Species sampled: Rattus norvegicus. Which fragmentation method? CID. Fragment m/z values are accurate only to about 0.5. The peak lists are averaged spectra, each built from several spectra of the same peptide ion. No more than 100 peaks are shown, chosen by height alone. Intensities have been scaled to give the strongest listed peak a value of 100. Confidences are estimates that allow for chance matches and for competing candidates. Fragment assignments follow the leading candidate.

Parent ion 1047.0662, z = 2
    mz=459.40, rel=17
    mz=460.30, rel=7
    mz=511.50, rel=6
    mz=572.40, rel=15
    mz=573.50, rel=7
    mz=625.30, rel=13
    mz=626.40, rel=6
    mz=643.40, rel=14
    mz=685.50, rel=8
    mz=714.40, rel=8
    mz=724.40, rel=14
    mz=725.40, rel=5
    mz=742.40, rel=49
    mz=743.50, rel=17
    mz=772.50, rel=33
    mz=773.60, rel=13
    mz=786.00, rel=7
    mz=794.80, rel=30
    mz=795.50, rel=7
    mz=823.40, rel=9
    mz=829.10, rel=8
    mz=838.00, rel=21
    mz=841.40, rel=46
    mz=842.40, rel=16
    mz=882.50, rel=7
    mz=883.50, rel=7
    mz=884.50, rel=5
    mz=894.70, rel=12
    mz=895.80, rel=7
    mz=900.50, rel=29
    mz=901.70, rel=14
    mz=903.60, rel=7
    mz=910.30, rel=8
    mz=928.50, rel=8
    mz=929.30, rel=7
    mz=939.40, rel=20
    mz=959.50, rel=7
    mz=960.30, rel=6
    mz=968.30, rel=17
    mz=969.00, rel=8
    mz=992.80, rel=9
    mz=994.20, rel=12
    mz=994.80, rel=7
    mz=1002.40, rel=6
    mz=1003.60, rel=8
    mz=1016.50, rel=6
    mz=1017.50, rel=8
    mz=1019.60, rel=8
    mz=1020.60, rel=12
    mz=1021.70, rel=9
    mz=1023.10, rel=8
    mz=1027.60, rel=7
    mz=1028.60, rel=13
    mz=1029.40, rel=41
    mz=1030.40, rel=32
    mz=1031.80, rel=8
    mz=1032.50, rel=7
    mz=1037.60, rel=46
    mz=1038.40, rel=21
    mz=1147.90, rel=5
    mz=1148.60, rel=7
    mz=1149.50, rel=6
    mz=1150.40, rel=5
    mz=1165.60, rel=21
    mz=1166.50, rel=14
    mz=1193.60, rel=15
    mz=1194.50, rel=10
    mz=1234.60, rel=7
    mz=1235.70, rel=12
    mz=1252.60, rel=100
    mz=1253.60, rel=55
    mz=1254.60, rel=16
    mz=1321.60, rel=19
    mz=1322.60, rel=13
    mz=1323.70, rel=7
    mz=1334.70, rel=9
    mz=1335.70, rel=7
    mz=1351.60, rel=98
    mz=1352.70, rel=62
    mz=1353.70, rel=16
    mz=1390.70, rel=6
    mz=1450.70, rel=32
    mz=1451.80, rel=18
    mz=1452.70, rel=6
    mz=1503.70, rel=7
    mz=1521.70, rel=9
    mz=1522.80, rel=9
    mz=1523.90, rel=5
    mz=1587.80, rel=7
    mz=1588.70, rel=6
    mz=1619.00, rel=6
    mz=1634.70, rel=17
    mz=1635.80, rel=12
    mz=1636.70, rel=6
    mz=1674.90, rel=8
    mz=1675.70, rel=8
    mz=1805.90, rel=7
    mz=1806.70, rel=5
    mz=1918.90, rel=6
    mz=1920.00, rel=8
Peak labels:
459.40: y4
572.40: y5
685.50: y6
772.50: y7
900.50: y8
1037.60: y9
1165.60: y10
1252.60: y11
1351.60: y12
1450.70: y13
1587.80: y14
968.30: y17^2
1003.60: y18^2
643.40: b6
742.40: b7
841.40: b8
928.50: b9
1193.60: b11
1321.60: b12
1521.70: b14
1634.70: b15
1805.90: b17
1918.90: b18
882.50: y8-H2O
883.50: y8-NH3
1019.60: y9-H2O
1020.60: y9-NH3
1148.60: y10-NH3
1234.60: y11-H2O
1235.70: y11-NH3
1334.70: y12-NH3
625.30: b6-H2O
724.40: b7-H2O
823.40: b8-H2O
910.30: b9-H2O
1390.70: b13-H2O
1503.70: b14-H2O
714.40: a7
573.50: y5+i
626.40: b6-H2O+i
725.40: b7-H2O+i
743.50: b7+i
773.60: y7+i
842.40: b8+i
884.50: y8-NH3+i
1021.70: y9-NH3+i
1038.40: y9+i
1149.50: y10-NH3+i
1166.50: y10+i
1194.50: b11+i
1253.60: y11+i
1322.60: b12+i
1335.70: y12-NH3+i
1352.70: y12+i
1451.80: y13+i
1522.80: b14+i
1588.70: y14+i
1635.80: b15+i
1920.00: b18+i
Proposed sequence: SAFLSHVVSQHQSLLGNIR (confidence 0.99)
Mods: none
Chemical formula: C92H149N29O27
Monoisotopic mass: 2092.1178 Da
Matched intensity: 71%
Organism: Rattus norvegicus
Order not shown by the fragments: F3-S5, G16-N17